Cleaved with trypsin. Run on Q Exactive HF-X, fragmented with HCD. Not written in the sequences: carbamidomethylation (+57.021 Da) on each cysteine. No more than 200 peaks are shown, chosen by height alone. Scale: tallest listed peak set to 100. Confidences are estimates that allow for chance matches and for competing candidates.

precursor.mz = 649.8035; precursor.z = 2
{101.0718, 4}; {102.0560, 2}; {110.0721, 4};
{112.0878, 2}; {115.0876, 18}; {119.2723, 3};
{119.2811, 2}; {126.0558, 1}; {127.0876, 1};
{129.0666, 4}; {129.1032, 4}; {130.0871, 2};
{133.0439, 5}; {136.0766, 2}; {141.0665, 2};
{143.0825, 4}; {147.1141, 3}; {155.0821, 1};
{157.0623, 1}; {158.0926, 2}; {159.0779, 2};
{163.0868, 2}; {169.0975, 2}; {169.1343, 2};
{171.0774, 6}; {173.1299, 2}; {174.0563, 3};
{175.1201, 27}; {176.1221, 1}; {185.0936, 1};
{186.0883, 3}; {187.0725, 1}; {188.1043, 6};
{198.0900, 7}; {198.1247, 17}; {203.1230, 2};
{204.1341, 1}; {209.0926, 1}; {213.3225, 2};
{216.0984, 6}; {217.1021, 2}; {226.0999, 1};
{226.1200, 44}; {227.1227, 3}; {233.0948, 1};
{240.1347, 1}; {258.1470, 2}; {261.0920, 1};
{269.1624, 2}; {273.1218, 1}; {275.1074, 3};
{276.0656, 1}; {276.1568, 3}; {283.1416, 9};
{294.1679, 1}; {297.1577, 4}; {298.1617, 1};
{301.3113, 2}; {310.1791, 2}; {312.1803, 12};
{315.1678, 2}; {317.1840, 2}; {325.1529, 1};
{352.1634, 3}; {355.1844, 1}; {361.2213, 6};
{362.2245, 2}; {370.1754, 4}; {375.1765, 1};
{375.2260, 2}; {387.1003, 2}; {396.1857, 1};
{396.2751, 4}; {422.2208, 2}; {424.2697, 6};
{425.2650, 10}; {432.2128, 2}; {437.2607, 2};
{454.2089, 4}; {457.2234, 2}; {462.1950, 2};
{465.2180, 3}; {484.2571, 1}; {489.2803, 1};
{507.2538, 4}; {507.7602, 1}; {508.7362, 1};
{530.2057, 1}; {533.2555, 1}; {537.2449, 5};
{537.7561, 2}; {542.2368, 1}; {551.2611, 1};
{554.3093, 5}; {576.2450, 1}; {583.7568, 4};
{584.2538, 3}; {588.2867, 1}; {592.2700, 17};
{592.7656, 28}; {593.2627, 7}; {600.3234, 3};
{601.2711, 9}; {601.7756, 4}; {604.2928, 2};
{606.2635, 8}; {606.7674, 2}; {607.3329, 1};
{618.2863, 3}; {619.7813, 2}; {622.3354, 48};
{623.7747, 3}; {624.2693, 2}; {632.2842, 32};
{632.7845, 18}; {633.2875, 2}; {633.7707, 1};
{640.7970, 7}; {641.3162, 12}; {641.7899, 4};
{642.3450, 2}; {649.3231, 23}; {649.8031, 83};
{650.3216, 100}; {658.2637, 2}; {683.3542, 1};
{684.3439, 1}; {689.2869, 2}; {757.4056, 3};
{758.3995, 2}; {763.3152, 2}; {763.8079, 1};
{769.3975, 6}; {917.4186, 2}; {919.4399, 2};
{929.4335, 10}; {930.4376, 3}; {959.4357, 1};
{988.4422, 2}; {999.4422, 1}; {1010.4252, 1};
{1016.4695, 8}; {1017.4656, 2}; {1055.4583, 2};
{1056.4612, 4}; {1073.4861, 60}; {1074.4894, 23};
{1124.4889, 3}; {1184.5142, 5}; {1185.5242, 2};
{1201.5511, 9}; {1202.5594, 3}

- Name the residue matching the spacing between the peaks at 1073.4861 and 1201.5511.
  gap=128.0650; residue=glutamine (Q); residue mass=128.0586

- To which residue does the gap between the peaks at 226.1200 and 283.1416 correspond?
  A residue mass of 57.0215, that of glycine (G), matches the observed gap of 57.0216.

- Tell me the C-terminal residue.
  Residue: arginine (R).

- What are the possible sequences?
  PQGSCQSELHR [high]

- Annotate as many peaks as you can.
  175.1201 → y1
312.1803 → y2
425.2650 → y3
554.3093 → y4
769.3975 → y6
929.4335 → y7
465.2180 → y7++
1016.4695 → y8
508.7362 → y8++
1073.4861 → y9
537.2449 → y9++
1201.5511 → y10
601.2711 → y10++
226.1200 → b2
283.1416 → b3
370.1754 → b4
530.2057 → b5
658.2637 → b6
1124.4889 → b10
158.0926 → y1-NH3
294.1679 → y2-H2O
999.4422 → y8-NH3
1056.4612 → y9-NH3
1184.5142 → y10-NH3
592.2700 → y10-H2O++
592.7656 → y10-NH3++
209.0926 → b2-NH3
352.1634 → b4-H2O
198.1247 → a2
640.7970 → precursor-H2O++
649.8031 → precursor++
186.0883 → int(QG)
188.1043 → int(QS-CO)
198.0900 → int(QS-H2O)
216.0984 → int(QS)
273.1218 → int(QGS)
101.0718 → imm Q
102.0560 → imm E
110.0721 → imm H
112.0878 → imm R-NH3
133.0439 → imm C(cam)
176.1221 → y1 isotope
217.1021 → int(QS) isotope
227.1227 → b2 isotope
593.2627 → y10-NH3++ isotope
601.7756 → y10++ isotope
930.4376 → y7 isotope
1017.4656 → y8 isotope
1074.4894 → y9 isotope
1185.5242 → y10-NH3 isotope
1202.5594 → y10 isotope